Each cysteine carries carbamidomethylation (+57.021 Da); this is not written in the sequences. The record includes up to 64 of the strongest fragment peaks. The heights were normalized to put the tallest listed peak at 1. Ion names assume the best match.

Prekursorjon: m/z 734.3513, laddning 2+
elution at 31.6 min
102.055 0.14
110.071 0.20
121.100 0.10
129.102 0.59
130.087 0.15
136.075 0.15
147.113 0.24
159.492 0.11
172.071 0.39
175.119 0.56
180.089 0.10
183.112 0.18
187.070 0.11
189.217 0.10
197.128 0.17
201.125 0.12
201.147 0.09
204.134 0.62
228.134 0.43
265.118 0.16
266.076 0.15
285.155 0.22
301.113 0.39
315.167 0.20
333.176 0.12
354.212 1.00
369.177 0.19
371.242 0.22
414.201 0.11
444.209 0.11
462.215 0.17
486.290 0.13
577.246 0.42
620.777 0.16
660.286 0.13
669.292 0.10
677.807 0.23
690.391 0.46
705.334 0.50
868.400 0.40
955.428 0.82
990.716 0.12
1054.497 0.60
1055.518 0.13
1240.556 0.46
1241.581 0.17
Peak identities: 147.113 -> y1 +K, 204.134 -> y2 +G, 333.176 -> y3 +E, 462.215 -> y4 +E, 577.246 -> y5 +D, 705.334 -> y6 +K, 868.400 -> y7 +Y, 955.428 -> y8 +S, 1054.497 -> y9 +V, 1240.556 -> y11 +GE, 620.777 -> y11(2+), 677.807 -> y12(2+) +N, 228.134 -> b2 +IN, 285.155 -> b3 +G, 414.201 -> b4 +E, 129.102 -> y1-18, 130.087 -> y1-17, 315.167 -> y3-18, 444.209 -> y4-18, 669.292 -> y12-17(2+), 172.071 -> internal-NG, 187.070 -> internal-GE, 301.113 -> internal-NGE, 102.055 -> E immonium, 136.075 -> Y immonium
Candidate: INGEVSYKDEEGK
Match confidence: 99%
Mods: none
Mass error: -0.6 ppm
Cleavages seen: 12 of 12
Observed mass: 1466.688 Da
Order not fixed by the main ion series: none

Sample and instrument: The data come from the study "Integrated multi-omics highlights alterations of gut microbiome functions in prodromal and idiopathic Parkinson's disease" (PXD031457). Multi-omics study (metagenomics, metatranscriptomics, metabolomics and metaproteomics) of fecal microbiomes from people with Parkinson's disease, people with idiopathic REM sleep behaviour disorder (a prodrome of Parkinson's disease) and healthy controls. These runs are label-free metaproteomics of stool samples, aimed at functional differences of the gut microbiome between the groups. Sample conditions: organism: human gut metagenome; material: feces. Proteins were proteolysed with trypsin. Instrument for these spectra: Q Exactive HF.